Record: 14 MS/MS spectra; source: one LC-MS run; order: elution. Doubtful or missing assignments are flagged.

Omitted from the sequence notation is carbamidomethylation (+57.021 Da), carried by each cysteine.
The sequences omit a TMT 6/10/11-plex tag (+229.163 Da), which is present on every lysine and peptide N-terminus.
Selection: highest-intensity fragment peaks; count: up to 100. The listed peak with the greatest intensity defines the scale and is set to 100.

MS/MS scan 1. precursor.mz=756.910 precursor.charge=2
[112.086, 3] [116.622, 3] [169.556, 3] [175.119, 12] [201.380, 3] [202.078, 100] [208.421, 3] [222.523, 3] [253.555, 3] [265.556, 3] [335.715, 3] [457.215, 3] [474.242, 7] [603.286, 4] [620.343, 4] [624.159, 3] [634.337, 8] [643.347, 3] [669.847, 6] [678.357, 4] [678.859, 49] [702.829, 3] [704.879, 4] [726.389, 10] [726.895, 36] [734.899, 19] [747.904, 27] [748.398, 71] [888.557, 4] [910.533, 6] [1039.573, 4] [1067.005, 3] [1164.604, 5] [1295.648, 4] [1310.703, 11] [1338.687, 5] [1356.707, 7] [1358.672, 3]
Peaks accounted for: no ion series assigned
Call: none found
Precursor neutral mass: 1511.805 Da

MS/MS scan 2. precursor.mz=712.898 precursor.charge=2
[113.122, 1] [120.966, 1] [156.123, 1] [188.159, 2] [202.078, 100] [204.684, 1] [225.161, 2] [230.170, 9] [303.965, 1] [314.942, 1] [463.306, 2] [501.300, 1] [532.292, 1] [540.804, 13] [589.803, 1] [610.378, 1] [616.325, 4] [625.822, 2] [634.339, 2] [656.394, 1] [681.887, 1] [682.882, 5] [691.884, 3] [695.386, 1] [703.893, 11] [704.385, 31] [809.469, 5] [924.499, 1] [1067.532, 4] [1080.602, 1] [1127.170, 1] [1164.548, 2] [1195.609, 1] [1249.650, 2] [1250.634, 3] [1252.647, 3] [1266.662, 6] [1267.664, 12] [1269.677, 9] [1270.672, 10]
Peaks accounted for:
y2	463.306
y3	610.378
y5	809.469
y6	924.499
y7	1080.602
y7^2	540.804
b2	501.300
b3	616.325
y7-NH3^2	532.292
precursor-H2O^2	703.893
precursor-NH3^2	704.385
intact tag	230.170
Call: DRDQAFSK
Reliability: medium
Precursor neutral mass: 1423.781 Da

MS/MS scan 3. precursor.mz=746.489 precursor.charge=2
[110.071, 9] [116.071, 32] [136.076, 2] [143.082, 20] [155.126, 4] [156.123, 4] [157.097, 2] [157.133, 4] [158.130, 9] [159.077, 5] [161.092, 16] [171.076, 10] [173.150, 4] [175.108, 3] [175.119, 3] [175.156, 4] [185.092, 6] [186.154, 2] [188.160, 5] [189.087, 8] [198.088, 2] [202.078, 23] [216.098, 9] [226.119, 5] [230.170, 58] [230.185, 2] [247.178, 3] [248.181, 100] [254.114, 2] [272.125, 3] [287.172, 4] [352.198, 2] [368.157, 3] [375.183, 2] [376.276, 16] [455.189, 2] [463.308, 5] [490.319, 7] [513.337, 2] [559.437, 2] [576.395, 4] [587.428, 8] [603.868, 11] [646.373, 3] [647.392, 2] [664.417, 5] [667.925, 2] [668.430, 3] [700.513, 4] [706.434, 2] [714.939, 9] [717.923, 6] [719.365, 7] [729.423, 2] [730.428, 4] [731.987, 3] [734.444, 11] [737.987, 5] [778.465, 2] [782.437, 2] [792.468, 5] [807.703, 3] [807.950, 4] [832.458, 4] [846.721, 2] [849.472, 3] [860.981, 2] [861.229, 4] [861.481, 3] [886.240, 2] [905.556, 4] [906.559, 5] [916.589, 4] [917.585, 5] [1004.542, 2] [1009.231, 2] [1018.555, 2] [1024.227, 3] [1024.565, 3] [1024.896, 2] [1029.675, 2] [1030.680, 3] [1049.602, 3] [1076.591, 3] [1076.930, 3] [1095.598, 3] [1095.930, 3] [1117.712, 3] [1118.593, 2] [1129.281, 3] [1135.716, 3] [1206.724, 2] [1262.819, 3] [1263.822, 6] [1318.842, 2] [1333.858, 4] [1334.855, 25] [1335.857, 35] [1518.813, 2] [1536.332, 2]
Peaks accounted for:
y1	376.276
y2	463.308
y3	576.395
y5	792.468
y6	905.556
b1	587.428
b2	700.513
b4	916.589
b5	1029.675
a1	559.437
precursor-NH3^2	737.987
intact tag	230.170
Call: KLSELSK
Reliability: medium
Runners-up: KISELSK (very low)
Precursor neutral mass: 1490.963 Da

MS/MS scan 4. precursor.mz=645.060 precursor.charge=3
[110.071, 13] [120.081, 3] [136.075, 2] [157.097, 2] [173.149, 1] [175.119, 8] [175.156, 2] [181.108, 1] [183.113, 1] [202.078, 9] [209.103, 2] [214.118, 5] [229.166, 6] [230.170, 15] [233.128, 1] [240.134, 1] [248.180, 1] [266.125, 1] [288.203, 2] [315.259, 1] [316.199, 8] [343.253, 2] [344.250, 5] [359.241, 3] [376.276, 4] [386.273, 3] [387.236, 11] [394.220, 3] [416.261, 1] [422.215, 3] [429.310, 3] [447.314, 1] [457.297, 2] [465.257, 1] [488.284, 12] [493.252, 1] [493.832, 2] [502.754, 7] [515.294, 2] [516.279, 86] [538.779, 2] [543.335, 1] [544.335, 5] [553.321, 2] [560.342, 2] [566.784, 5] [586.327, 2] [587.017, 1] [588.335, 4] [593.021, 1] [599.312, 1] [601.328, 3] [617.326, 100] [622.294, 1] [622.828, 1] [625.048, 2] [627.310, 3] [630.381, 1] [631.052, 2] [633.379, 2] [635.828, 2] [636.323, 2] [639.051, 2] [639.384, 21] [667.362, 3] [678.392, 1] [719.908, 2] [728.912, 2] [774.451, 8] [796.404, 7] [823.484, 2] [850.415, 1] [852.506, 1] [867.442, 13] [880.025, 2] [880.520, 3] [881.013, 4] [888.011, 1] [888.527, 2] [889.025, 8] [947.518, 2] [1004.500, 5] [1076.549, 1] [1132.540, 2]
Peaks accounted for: no ion series assigned
Call: no confident match
Precursor neutral mass: 1932.158 Da

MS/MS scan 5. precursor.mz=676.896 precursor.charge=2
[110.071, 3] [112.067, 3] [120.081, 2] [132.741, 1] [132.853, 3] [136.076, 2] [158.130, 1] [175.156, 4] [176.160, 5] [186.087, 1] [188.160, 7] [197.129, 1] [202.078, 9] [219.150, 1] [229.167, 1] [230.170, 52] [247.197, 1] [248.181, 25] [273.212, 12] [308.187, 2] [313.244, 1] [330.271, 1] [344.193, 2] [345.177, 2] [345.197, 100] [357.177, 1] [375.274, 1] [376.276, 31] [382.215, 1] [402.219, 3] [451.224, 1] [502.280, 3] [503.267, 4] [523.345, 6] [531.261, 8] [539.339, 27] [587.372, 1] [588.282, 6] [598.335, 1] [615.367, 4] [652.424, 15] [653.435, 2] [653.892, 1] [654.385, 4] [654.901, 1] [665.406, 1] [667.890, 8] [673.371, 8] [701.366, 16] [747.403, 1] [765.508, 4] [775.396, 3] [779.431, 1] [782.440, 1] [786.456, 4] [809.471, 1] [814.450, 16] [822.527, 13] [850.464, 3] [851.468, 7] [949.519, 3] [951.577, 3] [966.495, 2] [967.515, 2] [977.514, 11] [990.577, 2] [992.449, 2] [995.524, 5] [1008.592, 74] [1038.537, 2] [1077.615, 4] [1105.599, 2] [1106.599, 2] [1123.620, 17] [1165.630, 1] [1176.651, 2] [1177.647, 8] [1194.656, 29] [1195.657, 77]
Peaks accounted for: no ion series assigned
Call: no peptide assigned
Precursor neutral mass: 1351.777 Da
Seems to contain ions of: TNGLCCGAGGAQMFK, 3+, precursor 677.34. Ions: y1 376.276, b3 502.280, y2 523.345, b4 615.367, y3 654.385, b5 775.396, y4 782.440, b7 992.449

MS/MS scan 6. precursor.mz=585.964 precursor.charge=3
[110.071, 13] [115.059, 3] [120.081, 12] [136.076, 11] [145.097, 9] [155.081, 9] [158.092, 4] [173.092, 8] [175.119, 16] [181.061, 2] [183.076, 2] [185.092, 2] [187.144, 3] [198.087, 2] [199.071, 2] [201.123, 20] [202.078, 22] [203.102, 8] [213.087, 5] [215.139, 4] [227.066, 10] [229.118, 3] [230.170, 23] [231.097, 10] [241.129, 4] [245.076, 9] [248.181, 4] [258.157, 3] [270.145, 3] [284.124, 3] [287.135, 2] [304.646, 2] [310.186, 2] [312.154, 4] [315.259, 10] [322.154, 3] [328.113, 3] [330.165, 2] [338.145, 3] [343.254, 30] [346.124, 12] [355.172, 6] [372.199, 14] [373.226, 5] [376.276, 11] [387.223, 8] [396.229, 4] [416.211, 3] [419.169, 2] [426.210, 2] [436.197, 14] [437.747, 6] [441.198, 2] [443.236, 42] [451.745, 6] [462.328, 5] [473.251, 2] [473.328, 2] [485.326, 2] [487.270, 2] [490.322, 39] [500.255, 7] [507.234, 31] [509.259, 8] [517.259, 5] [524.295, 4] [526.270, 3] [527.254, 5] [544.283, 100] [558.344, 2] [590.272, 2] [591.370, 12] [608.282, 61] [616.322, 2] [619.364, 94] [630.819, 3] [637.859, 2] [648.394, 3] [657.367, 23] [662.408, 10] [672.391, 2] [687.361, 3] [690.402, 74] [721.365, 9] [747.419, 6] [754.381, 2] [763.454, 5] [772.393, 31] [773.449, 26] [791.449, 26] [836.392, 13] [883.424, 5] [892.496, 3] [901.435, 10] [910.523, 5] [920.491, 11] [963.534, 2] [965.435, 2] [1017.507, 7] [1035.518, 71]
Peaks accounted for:
y1	175.119
y2	322.154
y3	436.197
y4	507.234
y5	608.282
y5^2	304.646
y6	721.365
y7	836.392
y8	965.435
b1	343.254
b2	490.322
b3	619.364
b4	690.402
b5	791.449
b6	920.491
b7	1035.518
y1-NH3	158.092
y2-CH4SO	258.157
y3-CH4SO	372.199
y3-NH3	419.169
y4-CH4SO	443.236
y5-CH4SO	544.283
y5-H2O	590.272
y6-CH4SO	657.367
y7-CH4SO	772.393
y8-CH4SO	901.435
b4-H2O	672.391
b7-H2O	1017.507
a1	315.259
a2	462.328
a3	591.370
a4	662.408
a5	763.454
a6	892.496
int(AT-CO)	145.097
int(AT-H2O)	155.081
int(AT)	173.092
int(IT-CO)	187.144
int(DI-CO)	201.123
int(TE-CO)	203.102
int(TE-H2O)	213.087
int(IT)	215.139
int(ED-H2O)	227.066
int(DI)	229.118
int(TE)	231.097
int(ED)	245.076
int(TAN)	287.135
int(DIT-H2O)	312.154
int(TED-H2O)	328.113
int(DIT)	330.165
int(TED)	346.124
F immonium	120.081
intact tag	230.170
Call: LFEATEDITANM(ox)R
Reliability: high
Calculated mass: 1754.8712 Da
Precursor neutral mass: 1754.870 Da

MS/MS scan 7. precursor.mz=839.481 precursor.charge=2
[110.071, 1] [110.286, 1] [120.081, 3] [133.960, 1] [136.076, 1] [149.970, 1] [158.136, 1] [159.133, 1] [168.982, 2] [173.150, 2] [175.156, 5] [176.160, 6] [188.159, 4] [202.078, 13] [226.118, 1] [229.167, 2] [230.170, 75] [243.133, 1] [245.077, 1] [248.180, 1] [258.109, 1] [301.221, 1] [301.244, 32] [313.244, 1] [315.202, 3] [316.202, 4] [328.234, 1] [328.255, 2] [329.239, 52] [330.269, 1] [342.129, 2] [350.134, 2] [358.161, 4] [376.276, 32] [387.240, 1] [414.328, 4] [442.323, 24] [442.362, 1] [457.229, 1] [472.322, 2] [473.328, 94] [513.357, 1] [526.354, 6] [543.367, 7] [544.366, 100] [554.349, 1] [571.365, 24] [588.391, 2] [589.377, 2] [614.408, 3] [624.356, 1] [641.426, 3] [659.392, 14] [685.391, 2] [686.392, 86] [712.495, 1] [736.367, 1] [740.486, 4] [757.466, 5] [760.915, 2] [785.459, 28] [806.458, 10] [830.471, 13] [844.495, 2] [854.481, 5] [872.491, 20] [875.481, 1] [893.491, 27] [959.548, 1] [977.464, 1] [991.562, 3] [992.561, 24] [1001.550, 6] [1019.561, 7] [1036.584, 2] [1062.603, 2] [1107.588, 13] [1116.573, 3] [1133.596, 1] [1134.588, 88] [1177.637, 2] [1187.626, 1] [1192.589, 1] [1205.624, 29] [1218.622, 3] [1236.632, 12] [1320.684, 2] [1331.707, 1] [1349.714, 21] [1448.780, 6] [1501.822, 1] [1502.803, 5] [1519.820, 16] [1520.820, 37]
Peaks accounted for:
y1	376.276
y2	473.328
y3	544.366
y4	659.392
y5	806.458
y6	893.491
y7	992.561
y8	1107.588
y9	1236.632
y10	1349.714
b1	329.239
b2	442.323
b3	571.365
b4	686.392
b5	785.459
b6	872.491
b7	1019.561
b8	1134.588
b9	1205.624
y3-H2O	526.354
y6-H2O	875.481
y9-H2O	1218.622
y10-H2O	1331.707
b6-H2O	854.481
b7-H2O	1001.550
b8-H2O	1116.573
a1	301.244
a2	414.328
a3	543.367
a5	757.466
a6	844.495
a7	991.562
a9	1177.637
precursor-H2O^2	830.471
int(LE)	243.133
int(ED)	245.077
int(SFD)	350.134
int(LED)	358.161
int(LEDV)	457.229
F immonium	120.081
intact tag	230.170
Call: VLEDVSFDAPK
Reliability: fairly high
Calculated mass: 1676.9391 Da
Precursor neutral mass: 1676.947 Da

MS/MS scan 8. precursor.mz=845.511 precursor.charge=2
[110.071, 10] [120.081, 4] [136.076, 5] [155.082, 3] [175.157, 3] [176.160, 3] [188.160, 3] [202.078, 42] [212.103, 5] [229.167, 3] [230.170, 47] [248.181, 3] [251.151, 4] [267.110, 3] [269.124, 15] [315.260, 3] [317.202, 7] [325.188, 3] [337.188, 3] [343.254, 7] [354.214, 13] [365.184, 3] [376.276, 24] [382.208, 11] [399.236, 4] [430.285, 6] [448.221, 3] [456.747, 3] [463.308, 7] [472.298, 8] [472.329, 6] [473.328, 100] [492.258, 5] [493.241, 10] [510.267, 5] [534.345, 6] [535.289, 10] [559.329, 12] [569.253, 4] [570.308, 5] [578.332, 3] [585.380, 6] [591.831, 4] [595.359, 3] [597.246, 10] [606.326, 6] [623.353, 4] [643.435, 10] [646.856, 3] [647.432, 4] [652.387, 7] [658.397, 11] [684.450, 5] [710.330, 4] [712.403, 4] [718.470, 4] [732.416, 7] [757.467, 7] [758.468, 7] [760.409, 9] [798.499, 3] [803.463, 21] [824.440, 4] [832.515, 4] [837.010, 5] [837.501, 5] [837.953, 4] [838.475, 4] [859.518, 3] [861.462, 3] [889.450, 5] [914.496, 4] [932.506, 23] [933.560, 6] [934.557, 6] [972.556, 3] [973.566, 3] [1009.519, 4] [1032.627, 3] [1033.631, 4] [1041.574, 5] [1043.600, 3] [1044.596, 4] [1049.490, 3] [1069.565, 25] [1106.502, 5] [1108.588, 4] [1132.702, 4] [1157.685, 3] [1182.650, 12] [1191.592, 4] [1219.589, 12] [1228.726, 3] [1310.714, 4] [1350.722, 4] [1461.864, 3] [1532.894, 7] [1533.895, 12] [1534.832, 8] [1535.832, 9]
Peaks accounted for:
y1	376.276
y2	463.308
y3	534.345
y4	647.432
y5	718.470
y6	832.515
y7	933.560
y8	1032.627
b1	317.202
b2	430.285
b3	559.329
b4	658.397
b5	757.467
b7	972.556
b8	1043.600
precursor-NH3^2	837.010
intact tag	230.170
y7 13C	934.557
Call: SLEVVTNALASK
Reliability: fairly high
Calculated mass: 1689.0078 Da
Precursor neutral mass: 1689.007 Da

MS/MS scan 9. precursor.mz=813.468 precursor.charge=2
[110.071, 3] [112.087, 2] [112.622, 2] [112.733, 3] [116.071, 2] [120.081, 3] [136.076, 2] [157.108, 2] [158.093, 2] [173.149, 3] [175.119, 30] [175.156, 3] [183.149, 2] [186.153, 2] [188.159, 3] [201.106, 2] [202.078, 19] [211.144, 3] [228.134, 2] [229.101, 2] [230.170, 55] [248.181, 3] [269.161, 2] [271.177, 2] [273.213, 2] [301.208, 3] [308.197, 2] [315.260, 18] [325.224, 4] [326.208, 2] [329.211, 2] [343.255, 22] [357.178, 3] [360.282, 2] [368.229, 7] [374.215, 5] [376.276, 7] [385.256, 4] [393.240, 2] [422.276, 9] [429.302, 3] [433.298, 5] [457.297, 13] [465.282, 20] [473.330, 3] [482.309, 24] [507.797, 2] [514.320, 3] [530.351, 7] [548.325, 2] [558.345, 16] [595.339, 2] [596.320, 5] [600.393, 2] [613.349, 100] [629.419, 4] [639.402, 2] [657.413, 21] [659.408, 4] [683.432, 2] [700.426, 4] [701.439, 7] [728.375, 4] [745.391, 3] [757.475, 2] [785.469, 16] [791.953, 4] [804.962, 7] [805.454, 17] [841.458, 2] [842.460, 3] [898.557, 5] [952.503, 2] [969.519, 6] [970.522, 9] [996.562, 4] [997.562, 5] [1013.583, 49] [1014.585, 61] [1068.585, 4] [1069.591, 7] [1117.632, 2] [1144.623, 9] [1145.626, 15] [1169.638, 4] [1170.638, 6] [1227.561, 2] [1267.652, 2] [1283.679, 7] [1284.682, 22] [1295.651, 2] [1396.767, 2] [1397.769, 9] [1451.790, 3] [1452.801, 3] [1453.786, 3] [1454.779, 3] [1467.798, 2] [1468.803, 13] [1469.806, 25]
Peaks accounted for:
y1	175.119
y3	385.256
y4	482.309
y5	613.349
y6	728.375
y7	841.458
y8	969.519
y9	1068.585
y10	1169.638
y11	1283.679
b1	343.255
b2	457.297
b3	558.345
b4	657.413
b5	785.469
b6	898.557
b7	1013.583
b8	1144.623
y1-H2O	157.108
y1-NH3	158.093
y2-NH3	271.177
y3-NH3	368.229
y4-NH3	465.282
y5-NH3	596.320
b4-H2O	639.402
b7-NH3	996.562
a1	315.260
a2	429.302
a3	530.351
a4	629.419
a5	757.475
int(PL-CO)	183.149
int(MP-CO)	201.106
int(PL)	211.144
int(VQ)	228.134
int(MP)	229.101
int(PPL)	308.197
int(QID)	357.178
R-NH3 immonium	112.087
intact tag	230.170
b7-NH3 13C	997.562
b7 13C	1014.585
y10 13C	1170.638
Call: LNTVQIDMPPLR
Reliability: high
Calculated mass: 1624.9174 Da
Precursor neutral mass: 1624.921 Da

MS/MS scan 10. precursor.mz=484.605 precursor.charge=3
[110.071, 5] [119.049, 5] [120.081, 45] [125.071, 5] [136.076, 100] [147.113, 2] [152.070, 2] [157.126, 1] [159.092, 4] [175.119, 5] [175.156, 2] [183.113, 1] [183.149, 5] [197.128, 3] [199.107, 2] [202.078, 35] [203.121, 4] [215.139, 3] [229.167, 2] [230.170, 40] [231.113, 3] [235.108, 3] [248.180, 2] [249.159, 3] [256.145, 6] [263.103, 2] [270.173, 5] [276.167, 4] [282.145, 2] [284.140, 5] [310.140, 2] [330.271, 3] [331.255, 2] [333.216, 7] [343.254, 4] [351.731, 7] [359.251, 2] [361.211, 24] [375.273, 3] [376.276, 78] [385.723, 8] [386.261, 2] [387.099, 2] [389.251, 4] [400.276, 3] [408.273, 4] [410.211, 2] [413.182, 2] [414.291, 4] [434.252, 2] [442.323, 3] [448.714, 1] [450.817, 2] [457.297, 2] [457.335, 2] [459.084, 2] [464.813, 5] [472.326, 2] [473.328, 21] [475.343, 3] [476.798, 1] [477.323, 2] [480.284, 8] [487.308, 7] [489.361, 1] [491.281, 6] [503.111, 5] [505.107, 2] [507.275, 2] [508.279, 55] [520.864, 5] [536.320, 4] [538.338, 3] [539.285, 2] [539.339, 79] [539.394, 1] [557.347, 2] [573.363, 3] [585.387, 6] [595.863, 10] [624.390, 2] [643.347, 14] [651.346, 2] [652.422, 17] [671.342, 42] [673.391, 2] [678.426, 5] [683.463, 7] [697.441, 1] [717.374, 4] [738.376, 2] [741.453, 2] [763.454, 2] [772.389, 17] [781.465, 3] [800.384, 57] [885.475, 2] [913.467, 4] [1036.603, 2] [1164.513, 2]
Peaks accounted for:
y1	376.276
y2	539.339
y2^2	270.173
y3	652.422
y4	781.465
b1	361.211
b2	508.279
b3	671.342
b4	800.384
b5	913.467
y1-NH3	359.251
y4-H2O	763.454
a1	333.216
a2	480.284
a3	643.347
a4	772.389
a5	885.475
F immonium	120.081
Y immonium	136.076
intact tag	230.170
Call: MFYELYK
Reliability: fairly high
Calculated mass: 1450.7936 Da
Precursor neutral mass: 1450.793 Da

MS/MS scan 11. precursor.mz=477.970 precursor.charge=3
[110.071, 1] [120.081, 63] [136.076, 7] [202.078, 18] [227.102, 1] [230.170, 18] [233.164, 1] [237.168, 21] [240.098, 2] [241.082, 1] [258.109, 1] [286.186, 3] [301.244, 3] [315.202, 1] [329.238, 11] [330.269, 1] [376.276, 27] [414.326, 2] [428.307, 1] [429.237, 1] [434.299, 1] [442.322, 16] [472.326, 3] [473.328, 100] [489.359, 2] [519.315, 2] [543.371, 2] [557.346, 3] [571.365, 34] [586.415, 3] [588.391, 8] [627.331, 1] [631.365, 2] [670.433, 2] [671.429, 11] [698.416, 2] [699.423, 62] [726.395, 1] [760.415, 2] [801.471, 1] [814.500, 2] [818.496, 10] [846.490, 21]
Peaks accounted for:
y1	376.276
y2	473.328
y2^2	237.168
y3	586.415
b1	329.238
b2	442.322
b3	571.365
b4	699.423
b5	846.490
a1	301.244
a2	414.326
a3	543.371
a4	671.429
a5	818.496
int(EQ-H2O)	240.098
int(EQ)	258.109
F immonium	120.081
intact tag	230.170
Call: VIEQFLPK
Reliability: high
Calculated mass: 1430.8903 Da
Precursor neutral mass: 1430.888 Da

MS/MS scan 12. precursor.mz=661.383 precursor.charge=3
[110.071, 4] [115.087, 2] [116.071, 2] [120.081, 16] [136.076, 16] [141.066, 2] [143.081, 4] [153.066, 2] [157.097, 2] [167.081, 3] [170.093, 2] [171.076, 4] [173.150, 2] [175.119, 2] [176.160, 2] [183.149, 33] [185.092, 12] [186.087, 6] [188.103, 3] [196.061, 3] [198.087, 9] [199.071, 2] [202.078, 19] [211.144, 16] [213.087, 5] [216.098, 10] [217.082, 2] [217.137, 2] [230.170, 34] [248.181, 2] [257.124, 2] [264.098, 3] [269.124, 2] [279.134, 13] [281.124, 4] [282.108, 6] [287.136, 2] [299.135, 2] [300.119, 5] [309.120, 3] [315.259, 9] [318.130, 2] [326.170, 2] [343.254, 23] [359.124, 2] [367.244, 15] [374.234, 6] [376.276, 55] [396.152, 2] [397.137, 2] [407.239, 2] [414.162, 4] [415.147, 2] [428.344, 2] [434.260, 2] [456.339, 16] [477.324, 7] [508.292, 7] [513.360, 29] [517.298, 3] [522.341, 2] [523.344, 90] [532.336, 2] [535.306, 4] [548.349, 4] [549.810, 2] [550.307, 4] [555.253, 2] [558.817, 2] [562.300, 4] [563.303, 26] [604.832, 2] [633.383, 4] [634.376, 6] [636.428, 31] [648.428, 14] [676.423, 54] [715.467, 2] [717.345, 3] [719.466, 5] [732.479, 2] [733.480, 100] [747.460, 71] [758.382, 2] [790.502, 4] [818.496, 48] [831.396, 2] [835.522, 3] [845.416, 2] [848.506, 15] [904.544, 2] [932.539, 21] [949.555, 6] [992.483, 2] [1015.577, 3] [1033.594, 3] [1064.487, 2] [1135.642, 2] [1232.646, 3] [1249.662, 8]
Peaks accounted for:
y1	376.276
y2	523.344
y3	636.428
y4	733.480
y4^2	367.244
y5	848.506
y6	949.555
b1	343.254
b2	456.339
b3	513.360
b4	676.423
b5	747.460
b6	818.496
b7	932.539
b8	1033.594
b10	1249.662
y4-H2O	715.467
b8-H2O	1015.577
b10-NH3	1232.646
a1	315.259
a2	428.344
a4	648.428
a5	719.466
a6	790.502
a7	904.544
int(AA-CO)	115.087
int(AA)	143.081
int(PL-CO)	183.149
int(DP-CO)	185.092
int(AN)	186.087
int(NT-CO)	188.103
int(NT-H2O)	198.087
int(TD-H2O)	199.071
int(PL)	211.144
int(DP)	213.087
int(NT)	216.098
int(TD)	217.082
int(AAN)	257.124
int(ANT-H2O)	269.124
int(ANT)	287.136
int(TTD-H2O)	300.119
int(TTD)	318.130
int(DPL)	326.170
F immonium	120.081
Y immonium	136.076
intact tag	230.170
Call: IIGYAANTTDPLFK
Reliability: high
Calculated mass: 1981.1290 Da
Precursor neutral mass: 1981.127 Da

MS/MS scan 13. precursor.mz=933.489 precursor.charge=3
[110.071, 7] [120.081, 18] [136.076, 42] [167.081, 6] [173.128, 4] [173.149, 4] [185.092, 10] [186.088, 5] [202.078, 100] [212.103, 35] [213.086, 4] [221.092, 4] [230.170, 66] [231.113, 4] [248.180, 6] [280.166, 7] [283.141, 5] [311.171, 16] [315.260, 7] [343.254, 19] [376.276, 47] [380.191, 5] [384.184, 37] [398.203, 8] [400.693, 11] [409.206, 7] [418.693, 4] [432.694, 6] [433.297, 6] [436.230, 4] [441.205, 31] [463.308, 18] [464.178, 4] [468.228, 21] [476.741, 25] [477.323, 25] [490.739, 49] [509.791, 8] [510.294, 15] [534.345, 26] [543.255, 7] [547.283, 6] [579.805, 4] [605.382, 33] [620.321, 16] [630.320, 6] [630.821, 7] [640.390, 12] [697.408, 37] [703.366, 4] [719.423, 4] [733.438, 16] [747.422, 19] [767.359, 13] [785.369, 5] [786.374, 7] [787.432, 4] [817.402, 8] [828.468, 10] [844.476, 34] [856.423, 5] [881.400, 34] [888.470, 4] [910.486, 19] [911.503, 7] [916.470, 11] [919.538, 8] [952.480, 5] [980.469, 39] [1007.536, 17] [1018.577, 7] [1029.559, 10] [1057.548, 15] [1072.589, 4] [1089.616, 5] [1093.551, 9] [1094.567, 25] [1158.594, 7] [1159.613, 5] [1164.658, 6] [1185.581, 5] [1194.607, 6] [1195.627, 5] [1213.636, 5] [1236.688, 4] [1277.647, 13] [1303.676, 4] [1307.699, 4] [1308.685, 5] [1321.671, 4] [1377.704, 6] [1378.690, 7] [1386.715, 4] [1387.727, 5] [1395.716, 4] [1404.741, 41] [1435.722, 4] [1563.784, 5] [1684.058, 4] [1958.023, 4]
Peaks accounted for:
y1	376.276
y2	477.323
y3	640.390
y4	697.408
y5	844.476
y6	1007.536
y7	1094.567
y9	1307.699
y10	1404.741
b3	620.321
b4	767.359
b5	881.400
b6	980.469
b7	1093.551
b8	1194.607
y10-H2O	1386.715
y10-NH3	1387.727
b5-CH4SO	817.402
b6-CH4SO	916.470
b7-CH4SO	1029.559
b9-H2O	1277.647
b10-NH3	1377.704
a6	952.480
int(VPN)	311.171
int(PNVS)	398.203
F immonium	120.081
Y immonium	136.076
intact tag	230.170
Call: EFNM(ox)NVITTVPNVSYFGYTK
Reliability: high
Calculated mass: 2797.4402 Da
Precursor neutral mass: 2797.445 Da

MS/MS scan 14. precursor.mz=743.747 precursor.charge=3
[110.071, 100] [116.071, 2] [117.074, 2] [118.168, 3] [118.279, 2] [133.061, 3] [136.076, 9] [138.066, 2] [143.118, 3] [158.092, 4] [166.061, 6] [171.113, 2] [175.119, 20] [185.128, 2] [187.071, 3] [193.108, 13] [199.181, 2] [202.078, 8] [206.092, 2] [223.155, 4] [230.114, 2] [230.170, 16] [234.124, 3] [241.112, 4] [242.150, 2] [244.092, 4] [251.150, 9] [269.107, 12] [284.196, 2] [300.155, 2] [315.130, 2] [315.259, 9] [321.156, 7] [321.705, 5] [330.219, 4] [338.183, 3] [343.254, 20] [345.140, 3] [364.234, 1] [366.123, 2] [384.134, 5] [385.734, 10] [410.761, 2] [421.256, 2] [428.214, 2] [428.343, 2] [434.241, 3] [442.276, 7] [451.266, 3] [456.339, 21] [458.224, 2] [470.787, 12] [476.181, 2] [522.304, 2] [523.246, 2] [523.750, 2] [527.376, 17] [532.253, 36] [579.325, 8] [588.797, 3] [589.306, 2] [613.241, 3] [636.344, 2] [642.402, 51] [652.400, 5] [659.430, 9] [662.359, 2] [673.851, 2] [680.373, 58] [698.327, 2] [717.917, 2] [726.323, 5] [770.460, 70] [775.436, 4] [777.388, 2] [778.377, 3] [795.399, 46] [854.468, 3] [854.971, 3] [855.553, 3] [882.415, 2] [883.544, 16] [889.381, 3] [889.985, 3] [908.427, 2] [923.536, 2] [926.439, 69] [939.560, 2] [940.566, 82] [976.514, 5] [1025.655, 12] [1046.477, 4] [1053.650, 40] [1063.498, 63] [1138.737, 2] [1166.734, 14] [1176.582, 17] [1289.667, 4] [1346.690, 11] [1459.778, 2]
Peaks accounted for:
y1	175.119
y2	338.183
y3	451.266
y4	522.304
y5	579.325
y6	680.373
y7	795.399
y8	926.439
y9	1063.498
y9^2	532.253
y10	1176.582
y10^2	588.797
y11	1289.667
y12	1346.690
y12^2	673.851
y13	1459.778
b1	343.254
b2	456.339
b3	527.376
b4	642.402
b5	770.460
b6	883.544
b7	940.566
b8	1053.650
b9	1166.734
b10^2	652.400
b11^2	717.917
b12^2	775.436
b14^2	854.468
b15^2	889.985
y1-NH3	158.092
y2-NH3	321.156
y3-NH3	434.241
y6-H2O	662.359
y7-H2O	777.388
y7-NH3	778.377
y8-H2O	908.427
y9-NH3	1046.477
y9-H2O^2	523.246
b7-NH3	923.536
a1	315.259
a2	428.343
a6	855.553
a8	1025.655
a9	1138.737
int(LG-CO)	143.118
int(LG)	171.113
int(IA)	185.128
int(AD)	187.071
int(IH-CO)	223.155
int(TGA)	230.114
int(HM-CO)	241.112
int(QL)	242.150
int(DQ)	244.092
int(IH)	251.150
int(HM)	269.107
int(LGL)	284.196
int(IAD)	300.155
int(ADQ)	315.130
int(DTGA)	345.140
int(LIH)	364.234
int(HMD)	384.134
int(GLIH)	421.256
int(IADQ)	428.214
H immonium	110.071
Y immonium	136.076
intact tag	230.170
b14^2 13C	854.971
Call: IIADQLGLIHMDTGALYR
Reliability: high
Calculated mass: 2228.2190 Da
Precursor neutral mass: 2228.219 Da

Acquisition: The sample under study is from Chryseobacterium sp. P567. Sample details: strain: WX1; material: cells; time: 24 h; medium: doxycycline degradation medium. Proteins were digested with trypsin. Spectra were recorded on Orbitrap Exploris 480 using HCD fragmentation.